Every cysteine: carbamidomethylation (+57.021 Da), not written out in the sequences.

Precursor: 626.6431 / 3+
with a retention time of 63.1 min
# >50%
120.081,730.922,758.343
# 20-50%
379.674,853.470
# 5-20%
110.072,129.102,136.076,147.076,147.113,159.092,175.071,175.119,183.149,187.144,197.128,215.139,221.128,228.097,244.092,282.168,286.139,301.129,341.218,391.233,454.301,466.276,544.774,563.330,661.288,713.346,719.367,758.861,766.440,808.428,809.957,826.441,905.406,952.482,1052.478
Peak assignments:
120.081: immonium F
175.119: y1
221.128: b3^2+
379.674: y6^2+
661.288: y5
758.343: y6
758.861: y13-H2O^2+
808.428: b7-H2O
826.441: b7
905.406: y7
1052.478: y8
Rank 1: K(+114.04)TPINASFFPNENER
P(correct): 90%
Modifications: a diglycine remnant of ubiquitin on K1 | Precursor mass error: +0.4 ppm | Explained intensity: 39% | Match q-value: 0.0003 | Protein match: Synaptic vesicle transporter SVOP and related transporters (Major facilitator superfamily) (A0A0F7SPV3) | Species: Phaffia rhodozyma

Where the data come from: Source organism: Phaffia rhodozyma. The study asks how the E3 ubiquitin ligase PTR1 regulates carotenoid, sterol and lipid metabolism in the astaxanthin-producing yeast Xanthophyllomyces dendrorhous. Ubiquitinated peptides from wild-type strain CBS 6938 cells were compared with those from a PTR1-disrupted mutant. Experimental condition: strain: CBS 6938; material: cells; time: 12 h culture; extract: K-ε-GG ubiquitin remnant peptide enrichment. Proteolysis: trypsin. Peptides were fragmented with HCD and the spectra were recorded on Q Exactive HF-X.